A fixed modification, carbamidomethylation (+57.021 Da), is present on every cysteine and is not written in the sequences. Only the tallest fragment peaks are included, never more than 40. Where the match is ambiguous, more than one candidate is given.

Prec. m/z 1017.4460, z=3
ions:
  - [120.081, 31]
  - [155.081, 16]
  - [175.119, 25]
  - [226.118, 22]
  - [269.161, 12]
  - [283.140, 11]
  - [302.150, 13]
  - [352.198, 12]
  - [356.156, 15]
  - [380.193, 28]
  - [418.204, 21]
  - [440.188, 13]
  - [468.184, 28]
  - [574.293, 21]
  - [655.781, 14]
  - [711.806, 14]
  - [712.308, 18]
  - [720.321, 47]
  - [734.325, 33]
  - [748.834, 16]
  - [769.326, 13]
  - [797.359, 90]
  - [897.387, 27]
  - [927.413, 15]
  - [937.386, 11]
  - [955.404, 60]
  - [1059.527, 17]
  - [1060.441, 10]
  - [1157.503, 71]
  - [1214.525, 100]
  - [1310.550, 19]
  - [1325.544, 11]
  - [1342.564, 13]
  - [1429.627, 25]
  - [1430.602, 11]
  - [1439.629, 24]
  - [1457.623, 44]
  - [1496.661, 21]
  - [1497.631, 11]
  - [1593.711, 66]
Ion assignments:
| m/z | ion |
|---|---|
| 175.119 | y1 +R |
| 418.204 | y4 +GAD |
| 574.293 | y6 +GV |
| 734.325 | y7 +C |
| 897.387 | y8 +Y |
| 1157.503 | y10 +PY |
| 1214.525 | y11 +G |
| 1439.629 | y13 +PQ |
| 720.321 | y13++ |
| 1496.661 | y14 +G |
| 748.834 | y14++ |
| 1593.711 | y15 +P |
| 797.359 | y15++ |
| 468.184 | b5 |
| 712.308 | b7 +PF |
| 769.326 | b8 +G |
| 955.404 | b9 +W |
| 1310.550 | b13 |
| 655.781 | b13++ |
| 1457.623 | b14 +F |
| 440.188 | y8-H2O++ |
| 711.806 | y13-NH3++ |
| 937.386 | b9-H2O |
| 927.413 | a9 |
| 1429.627 | a14 |
| 155.081 | int PG |
| 226.118 | int PQ |
| 283.140 | int GPQ |
| 302.150 | int PFG |
| 356.156 | int PSNG |
| 380.193 | int PGPQ |
| 120.081 | immonium F |
Candidate peptides:
#1 GTDGHPFGWPSNGFPGPQGPYYCGVGADR, probability 99%
Modified residues: only the fixed ones
Precursor mass error: -1.3 ppm
Explained intensity: 91%
Protein match: Glutamine synthetase (GLUL, P15104)
Location: 141-169
Taxon: Homo sapiens

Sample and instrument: Organism of origin: Homo sapiens. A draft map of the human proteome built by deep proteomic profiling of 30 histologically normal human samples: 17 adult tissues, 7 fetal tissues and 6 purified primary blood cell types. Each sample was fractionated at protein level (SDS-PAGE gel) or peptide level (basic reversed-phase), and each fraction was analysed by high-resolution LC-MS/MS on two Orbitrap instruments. Recorded for this sample: clinical group: histologically normal; time: adult; material: retina; extract: basic reversed-phase peptide fractionation; method: basic reversed-phase fractionation, LTQ Orbitrap Elite; fraction: 22. Ions fragmented via HCD.